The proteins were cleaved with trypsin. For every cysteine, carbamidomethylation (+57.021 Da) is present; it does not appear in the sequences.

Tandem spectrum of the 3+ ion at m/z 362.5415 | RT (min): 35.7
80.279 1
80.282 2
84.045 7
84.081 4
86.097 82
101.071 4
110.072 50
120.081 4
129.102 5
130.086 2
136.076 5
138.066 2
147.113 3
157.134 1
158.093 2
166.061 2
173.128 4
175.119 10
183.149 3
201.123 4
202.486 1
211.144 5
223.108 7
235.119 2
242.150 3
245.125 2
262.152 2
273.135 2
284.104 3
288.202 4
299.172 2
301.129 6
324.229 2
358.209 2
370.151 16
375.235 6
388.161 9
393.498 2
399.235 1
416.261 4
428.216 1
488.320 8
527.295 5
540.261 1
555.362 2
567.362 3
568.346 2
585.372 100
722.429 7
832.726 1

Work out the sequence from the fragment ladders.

The precursor appears at m/z 362.5415 with charge 3+; its neutral mass is 1084.603 Da.

y ions in order from the C-terminus, measured from water plus a proton (19.018):
y1 175.119: +156.101 = R
y2 262.152: +87.033 = S
y3 375.235: +113.083 = L/I
y4 488.320: +113.085 = L/I
y5 585.372: +97.052 = P
y6 722.429: +137.057 = H
From: last y ion; to: whole peptide (MH+); difference: 363.18 = a gap (residues unknown)

Together the steps give <gap 363.18>HPLLSR, with each open stretch written as its mass. Each L may be isoleucine.

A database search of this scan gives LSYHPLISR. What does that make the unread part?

- LSY: calculated 363.179, observed 363.18
Its calculated mass is 1084.603 Da, and the precursor gives 1084.603.

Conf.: 0.99
Annotation: 175.12 -> y1 +R | 262.15 -> y2 +S | 375.24 -> y3 +I | 488.32 -> y4 +L | 585.37 -> y5 +P | 722.43 -> y6 +H | 201.12 -> b2 +LS | 158.09 -> y1-NH3 | 245.13 -> y2-NH3 | 358.21 -> y3-NH3 | 567.36 -> y5-H2O | 568.35 -> y5-NH3 | 173.13 -> a2 | 183.15 -> internal PL-CO | 211.14 -> internal PL | 235.12 -> internal HP | 273.14 -> internal YH-CO | 301.13 -> internal YH | 324.23 -> internal PLI | 370.15 -> internal SYH-H2O | 388.16 -> internal SYH | 86.10 -> immonium L/I | 110.07 -> immonium H | 136.08 -> immonium Y